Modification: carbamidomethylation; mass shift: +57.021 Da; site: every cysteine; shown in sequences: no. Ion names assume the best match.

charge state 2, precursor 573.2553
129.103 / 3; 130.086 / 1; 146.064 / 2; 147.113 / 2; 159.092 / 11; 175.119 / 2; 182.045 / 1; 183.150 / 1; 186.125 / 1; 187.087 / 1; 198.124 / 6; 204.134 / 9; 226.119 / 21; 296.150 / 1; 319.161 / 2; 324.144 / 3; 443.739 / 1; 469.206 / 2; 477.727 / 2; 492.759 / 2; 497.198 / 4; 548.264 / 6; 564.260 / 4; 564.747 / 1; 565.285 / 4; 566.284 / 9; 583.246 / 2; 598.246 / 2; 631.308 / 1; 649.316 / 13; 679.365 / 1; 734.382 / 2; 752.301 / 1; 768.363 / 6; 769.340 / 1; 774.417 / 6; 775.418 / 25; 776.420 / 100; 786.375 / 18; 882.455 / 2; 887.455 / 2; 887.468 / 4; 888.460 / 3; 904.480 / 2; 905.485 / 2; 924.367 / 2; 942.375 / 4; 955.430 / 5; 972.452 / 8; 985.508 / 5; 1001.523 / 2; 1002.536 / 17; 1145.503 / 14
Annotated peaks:
y1-H2O	129.103
y1-NH3	130.086
a1	146.064
y1	147.113
imm(W)	159.092
y2-H2O	186.125
y2	204.134
y3	319.161
a3	469.206
y8-H2O^2	477.727
b3	497.198
y5	548.264
p-NH3^2	564.747
b4	598.246
y6-H2O	631.308
y6	649.316
y7-H2O	768.363
y7-NH3	769.340
y7	786.375
b7-H2O	924.367
b7	942.375
y8-NH3	955.430
y8	972.452
p	1145.503
Assignment: [Acetyl]-MWHTTQDGK, 0.99
Elemental formula: C49H72N14O16S
Calculated mass: 1144.4971 Da
Precursor error: -1.0 ppm
Explained intensity: 34%
Bonds covered: 7 of 8
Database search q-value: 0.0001
Source protein: Uncharacterized protein LOC113496960 (LOC113496960, A0A7E5VV66)
Order taken from the database: T5-Q6

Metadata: Species listed for the study: Spodoptera frugiperda and Trichoplusia ni. Recorded for this sample: strain: High Five; material: cells; extract: tryptic peptides, high pH reversed-phase prefractionated; method: MaxQuant Andromeda peak list, HCD FTMS. Proteolytic enzyme: trypsin. Fragment peaks have been charge-reduced to 1+ wherever their charge could be determined.